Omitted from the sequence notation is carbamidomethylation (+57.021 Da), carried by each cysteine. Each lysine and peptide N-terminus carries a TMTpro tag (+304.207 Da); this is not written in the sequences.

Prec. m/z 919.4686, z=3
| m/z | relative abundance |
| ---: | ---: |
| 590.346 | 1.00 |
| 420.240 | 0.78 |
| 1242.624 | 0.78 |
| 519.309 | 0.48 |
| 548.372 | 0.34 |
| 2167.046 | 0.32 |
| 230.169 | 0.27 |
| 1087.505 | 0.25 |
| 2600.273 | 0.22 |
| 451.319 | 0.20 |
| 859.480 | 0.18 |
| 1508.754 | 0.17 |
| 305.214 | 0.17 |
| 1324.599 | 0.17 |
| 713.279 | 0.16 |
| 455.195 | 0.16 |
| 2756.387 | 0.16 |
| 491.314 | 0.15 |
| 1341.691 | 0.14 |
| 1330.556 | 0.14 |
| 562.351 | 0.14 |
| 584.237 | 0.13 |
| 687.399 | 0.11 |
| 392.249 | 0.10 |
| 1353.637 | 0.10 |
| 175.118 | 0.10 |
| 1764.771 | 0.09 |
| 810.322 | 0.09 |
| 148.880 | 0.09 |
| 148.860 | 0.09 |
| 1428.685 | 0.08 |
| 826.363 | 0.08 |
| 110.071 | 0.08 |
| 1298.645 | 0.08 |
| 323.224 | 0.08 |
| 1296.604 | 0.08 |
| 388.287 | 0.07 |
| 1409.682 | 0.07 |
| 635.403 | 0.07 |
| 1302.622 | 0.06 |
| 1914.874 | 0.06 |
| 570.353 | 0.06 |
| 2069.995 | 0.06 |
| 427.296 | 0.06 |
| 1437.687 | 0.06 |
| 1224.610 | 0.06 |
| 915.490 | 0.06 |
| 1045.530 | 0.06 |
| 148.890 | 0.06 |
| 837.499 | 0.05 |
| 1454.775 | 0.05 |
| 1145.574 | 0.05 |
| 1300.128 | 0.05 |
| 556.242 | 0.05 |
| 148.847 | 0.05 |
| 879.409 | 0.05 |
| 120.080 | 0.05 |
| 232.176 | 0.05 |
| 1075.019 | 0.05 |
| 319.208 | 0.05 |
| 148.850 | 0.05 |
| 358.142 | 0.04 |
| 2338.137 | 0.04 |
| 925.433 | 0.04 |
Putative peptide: DVAPPMEEEIVPGNDTTSPK with a sodium ion in place of a proton (+21.982 Da) (unlocalised) - probable, 90%
Species: Mus musculus
Peak labels: [(305.214, "whole tag"), (358.142, "internal-PME"), (392.249, "a1"), (420.240, "b1"), (451.319, "y1"), (455.195, "internal-PPME"), (491.314, "a2"), (519.309, "b2"), (548.372, "y2"), (562.351, "a3"), (584.237, "internal-PPMEE"), (590.346, "b3"), (635.403, "y3"), (687.399, "b4"), (713.279, "internal-PPMEEE"), (837.499, "y5"), (915.490, "b6"), (1075.019, "y17-H2O++"), (1145.574, "y8"), (1224.610, "y9-H2O"), (1242.624, "y9"), (1302.622, "b9"), (1341.691, "y10"), (1454.775, "y11"), (2069.995, "y16"), (2167.046, "y17"), (2756.387, "precursor")]

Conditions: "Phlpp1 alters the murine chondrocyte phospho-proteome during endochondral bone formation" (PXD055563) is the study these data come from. Sampled organism(s): Mus musculus. The study asks whether the phosphatases Phlpp1 and Phlpp2 regulate endochondral ossification and how their loss changes chondrocyte signaling. Chondrocytes from wild type, Phlpp1-/-, Phlpp2-/- and Phlpp1/2 double knockout mice were profiled by TMTpro-multiplexed total and phospho-proteomics, alongside transcriptomics. Conditions of this sample: material: chondrocytes; extract: total protein (unenriched); fraction: 01. Digestion enzyme: trypsin. The spectra were recorded on Orbitrap Fusion Lumos.